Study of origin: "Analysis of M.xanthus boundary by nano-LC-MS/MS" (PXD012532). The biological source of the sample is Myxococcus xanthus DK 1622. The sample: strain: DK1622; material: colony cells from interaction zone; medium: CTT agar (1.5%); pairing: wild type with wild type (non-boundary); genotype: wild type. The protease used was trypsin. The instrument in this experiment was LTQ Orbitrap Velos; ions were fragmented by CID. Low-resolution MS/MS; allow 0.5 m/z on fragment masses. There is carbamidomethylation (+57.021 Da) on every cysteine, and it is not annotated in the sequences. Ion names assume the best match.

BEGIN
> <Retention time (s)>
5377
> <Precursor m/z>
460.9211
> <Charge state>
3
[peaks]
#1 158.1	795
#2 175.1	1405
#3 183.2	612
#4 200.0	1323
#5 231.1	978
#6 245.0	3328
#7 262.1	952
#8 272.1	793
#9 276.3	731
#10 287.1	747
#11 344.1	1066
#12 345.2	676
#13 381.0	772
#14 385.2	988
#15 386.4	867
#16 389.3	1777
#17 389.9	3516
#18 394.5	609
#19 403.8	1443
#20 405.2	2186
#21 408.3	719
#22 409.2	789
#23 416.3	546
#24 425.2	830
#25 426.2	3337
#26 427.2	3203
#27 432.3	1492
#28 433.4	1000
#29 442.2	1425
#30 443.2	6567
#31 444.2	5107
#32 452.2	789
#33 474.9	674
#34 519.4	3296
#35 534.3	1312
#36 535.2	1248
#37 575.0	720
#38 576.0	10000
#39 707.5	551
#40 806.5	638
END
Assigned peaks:
  175.1 y1 +R
  276.3 y2 +T
  405.2 y3 +E
  519.4 y9^2+
  576.0 y10^2+ +L
  231.1 b2 +DD
  344.1 b3 +L
  707.5 b6 +LHL
  806.5 b7 +V
  403.8 b7^2+
  432.3 b8^2+ +G
  158.1 y1-NH3
  385.2 y7-H2O^2+
Peptide: DDLLHLVGLETR, 0.99
Modified residues: none
Theoretical neutral mass: 1379.7409 Da
Precursor error: +0.4 ppm
Cleavages seen: 8 of 11
Protein: YtxH domain-containing protein (MXAN_2720, Q1D8T6)
Protein positions: 13-24